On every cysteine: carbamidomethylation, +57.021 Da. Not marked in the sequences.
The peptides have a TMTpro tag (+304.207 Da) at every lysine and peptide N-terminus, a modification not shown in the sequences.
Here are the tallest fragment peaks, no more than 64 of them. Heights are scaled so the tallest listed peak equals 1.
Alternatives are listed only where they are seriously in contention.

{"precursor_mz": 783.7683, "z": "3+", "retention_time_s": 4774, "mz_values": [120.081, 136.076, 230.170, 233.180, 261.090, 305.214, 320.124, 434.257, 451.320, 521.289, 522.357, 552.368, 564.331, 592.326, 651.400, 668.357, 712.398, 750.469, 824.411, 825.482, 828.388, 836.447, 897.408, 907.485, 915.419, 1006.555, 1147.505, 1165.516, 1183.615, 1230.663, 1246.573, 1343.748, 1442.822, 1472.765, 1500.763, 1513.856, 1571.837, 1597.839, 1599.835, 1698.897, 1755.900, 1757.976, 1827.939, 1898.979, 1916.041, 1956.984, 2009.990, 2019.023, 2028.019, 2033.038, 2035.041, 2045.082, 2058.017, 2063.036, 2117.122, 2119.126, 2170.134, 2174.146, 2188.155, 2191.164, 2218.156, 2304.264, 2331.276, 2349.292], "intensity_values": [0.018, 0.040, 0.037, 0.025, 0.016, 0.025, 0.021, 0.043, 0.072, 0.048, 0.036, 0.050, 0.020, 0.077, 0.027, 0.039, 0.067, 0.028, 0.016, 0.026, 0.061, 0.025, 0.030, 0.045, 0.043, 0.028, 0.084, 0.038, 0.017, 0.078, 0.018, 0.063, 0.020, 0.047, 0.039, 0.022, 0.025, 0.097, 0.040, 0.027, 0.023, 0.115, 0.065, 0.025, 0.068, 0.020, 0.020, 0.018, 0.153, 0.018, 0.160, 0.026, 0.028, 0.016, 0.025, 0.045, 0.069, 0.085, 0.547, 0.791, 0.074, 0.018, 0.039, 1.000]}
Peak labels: none
ID: not identified
Observed mass: 2348.283 Da

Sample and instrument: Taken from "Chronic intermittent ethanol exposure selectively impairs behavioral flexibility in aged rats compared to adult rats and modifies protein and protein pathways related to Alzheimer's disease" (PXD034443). Sample source (organism): Rattus norvegicus. Sample details: material: hippocampus; time: aged (70 weeks old at start); tmt mix: ethanol gavage and water gavage rats; fraction: 4. Digestion: trypsin. The spectra were recorded on Q Exactive HF.